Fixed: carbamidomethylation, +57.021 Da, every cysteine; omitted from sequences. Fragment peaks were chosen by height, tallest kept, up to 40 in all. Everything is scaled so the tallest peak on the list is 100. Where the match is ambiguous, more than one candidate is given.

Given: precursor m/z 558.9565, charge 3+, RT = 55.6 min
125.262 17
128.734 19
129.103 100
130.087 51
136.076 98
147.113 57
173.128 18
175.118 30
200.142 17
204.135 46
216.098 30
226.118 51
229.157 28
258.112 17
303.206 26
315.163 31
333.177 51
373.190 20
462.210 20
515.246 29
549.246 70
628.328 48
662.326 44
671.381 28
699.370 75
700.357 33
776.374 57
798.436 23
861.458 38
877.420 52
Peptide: DKGVDLAVTNLSEEGK (prob. 99%)
Modifications: none
Formula: C70H119N19O28
Theoretical neutral mass: 1673.8472 Da
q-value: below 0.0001
Protein's organism: Streptococcus pneumoniae
Residues the ladder does not order: D1-D5, S12-E13
Ion assignments:
147.113 → y1
204.135 → y2
333.177 → y3
549.246 → y5
662.326 → y6
776.374 → y7
877.420 → y8
515.246 → b5
628.328 → b6
699.370 → b7
798.436 → b8
129.103 → y1-H2O
130.087 → y1-NH3
315.163 → y3-H2O
226.118 → b2-H2O
216.098 → int(TN)

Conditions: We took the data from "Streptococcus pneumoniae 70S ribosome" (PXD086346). The sample comes from Streptococcus pneumoniae TIGR4. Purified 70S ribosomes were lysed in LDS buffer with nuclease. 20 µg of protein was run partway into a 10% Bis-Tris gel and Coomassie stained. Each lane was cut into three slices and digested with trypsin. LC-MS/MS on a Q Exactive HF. Conditions of this sample: strain: TIGR4; material: purified 70S ribosome; genotype: wild type; extract: in-gel trypsin digest, three gel slices. Protease: trypsin. Mass spectrometer: Q Exactive HF.